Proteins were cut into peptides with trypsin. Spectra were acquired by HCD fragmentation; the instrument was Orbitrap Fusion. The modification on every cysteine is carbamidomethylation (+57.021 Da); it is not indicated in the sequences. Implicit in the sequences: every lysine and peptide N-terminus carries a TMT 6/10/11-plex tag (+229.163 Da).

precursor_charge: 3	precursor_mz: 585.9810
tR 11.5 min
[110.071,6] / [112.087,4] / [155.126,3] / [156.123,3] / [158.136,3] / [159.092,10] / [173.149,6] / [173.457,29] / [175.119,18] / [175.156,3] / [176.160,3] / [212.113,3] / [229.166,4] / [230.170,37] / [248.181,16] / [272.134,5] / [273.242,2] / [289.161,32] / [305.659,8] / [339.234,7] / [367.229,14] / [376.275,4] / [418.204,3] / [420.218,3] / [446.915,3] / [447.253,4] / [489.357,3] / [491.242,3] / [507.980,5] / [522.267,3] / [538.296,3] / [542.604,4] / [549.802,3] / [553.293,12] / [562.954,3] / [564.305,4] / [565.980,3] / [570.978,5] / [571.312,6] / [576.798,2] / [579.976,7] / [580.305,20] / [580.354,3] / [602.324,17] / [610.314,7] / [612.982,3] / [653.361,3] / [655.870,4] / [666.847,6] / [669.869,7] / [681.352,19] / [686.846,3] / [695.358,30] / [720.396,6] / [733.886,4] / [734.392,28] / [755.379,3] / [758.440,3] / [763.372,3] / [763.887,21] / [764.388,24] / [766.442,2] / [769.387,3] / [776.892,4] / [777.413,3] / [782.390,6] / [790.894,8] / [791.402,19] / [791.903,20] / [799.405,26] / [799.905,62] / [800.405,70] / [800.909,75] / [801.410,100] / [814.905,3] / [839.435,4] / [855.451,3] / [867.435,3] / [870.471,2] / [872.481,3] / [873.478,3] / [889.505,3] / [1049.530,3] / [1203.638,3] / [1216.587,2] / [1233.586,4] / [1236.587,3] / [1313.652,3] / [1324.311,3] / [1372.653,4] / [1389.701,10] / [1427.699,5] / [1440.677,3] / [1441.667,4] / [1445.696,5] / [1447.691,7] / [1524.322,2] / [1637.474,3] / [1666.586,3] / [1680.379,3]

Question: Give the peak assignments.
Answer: 110.071 imm. H; 112.087 imm. R-NH3; 159.092 imm. W; 175.119 y1; 230.170 cleaved tag; 272.134 y2-NH3; 289.161 y2; 305.659 b4(2+); 339.234 a1; 367.229 b1; 418.204 y3; 491.242 b7(2+); 538.296 y6(2+); 553.293 b3; 579.976 p-H2O(3+); 580.305 p-NH3(3+); 602.324 y8(2+); 610.314 b4; 653.361 a5; 666.847 y9(2+); 669.869 b8(2+); 681.352 b5; 686.846 y10-NH3(2+); 695.358 y10(2+); 734.392 b9(2+); 758.440 y4-NH3; 839.435 a6; 867.435 b6; 872.481 y5-NH3; 889.505 y5; 1203.638 y8; 1389.701 y10

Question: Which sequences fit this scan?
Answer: HGEGAWNKENR
Match probability: 99%

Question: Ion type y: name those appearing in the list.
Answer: y1, y2, y3, y5, y6, y8, y9 and y10.

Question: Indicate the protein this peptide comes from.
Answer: Bisphosphoglycerate mutase (BPGM, P07738), residues 11 to 21.